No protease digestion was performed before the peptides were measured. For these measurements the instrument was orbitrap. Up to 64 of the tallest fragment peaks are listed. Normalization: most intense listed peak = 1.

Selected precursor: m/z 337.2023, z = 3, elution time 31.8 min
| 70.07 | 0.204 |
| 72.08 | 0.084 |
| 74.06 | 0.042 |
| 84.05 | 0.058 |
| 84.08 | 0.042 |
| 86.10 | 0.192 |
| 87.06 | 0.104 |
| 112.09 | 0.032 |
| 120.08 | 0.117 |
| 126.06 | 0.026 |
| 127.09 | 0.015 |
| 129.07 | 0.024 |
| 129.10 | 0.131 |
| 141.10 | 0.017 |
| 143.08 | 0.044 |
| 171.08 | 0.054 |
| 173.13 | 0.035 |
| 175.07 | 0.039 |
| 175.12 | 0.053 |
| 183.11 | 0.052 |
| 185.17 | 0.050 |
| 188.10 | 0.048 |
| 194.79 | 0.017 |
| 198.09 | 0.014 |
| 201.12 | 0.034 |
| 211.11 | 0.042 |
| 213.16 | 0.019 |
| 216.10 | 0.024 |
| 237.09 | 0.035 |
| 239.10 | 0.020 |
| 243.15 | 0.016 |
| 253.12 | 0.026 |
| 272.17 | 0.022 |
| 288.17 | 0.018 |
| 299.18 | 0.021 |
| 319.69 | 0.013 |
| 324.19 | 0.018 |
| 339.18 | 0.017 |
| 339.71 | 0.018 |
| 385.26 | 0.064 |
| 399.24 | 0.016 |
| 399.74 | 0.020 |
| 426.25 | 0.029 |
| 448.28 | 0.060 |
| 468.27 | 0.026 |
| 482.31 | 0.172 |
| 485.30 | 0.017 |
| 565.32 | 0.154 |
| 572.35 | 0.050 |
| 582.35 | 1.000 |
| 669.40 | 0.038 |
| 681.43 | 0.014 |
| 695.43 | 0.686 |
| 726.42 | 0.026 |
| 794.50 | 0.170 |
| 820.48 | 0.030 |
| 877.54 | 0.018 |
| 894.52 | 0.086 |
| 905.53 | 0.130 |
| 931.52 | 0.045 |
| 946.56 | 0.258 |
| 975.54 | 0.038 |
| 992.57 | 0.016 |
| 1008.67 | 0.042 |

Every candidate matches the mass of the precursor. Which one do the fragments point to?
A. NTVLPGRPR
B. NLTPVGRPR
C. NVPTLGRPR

It is A, NTVLPGRPR.

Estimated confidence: secure
Marked peaks: [(175.12, "y1"), (272.17, "y2"), (485.30, "y4"), (243.15, "y4^2"), (582.35, "y5"), (695.43, "y6"), (794.50, "y7"), (448.28, "y8^2"), (216.10, "b2"), (468.27, "y4-17"), (565.32, "y5-17"), (339.71, "y6-17^2"), (877.54, "y8-18"), (198.09, "b2-18"), (87.06, "a1"), (188.10, "a2"), (173.13, "int TV-28"), (183.11, "int TV-18"), (185.17, "int VL-28"), (201.12, "int TV"), (213.16, "int VL"), (70.07, "imm P"), (72.08, "imm V"), (74.06, "imm T"), (86.10, "imm L/I"), (112.09, "imm R-17")]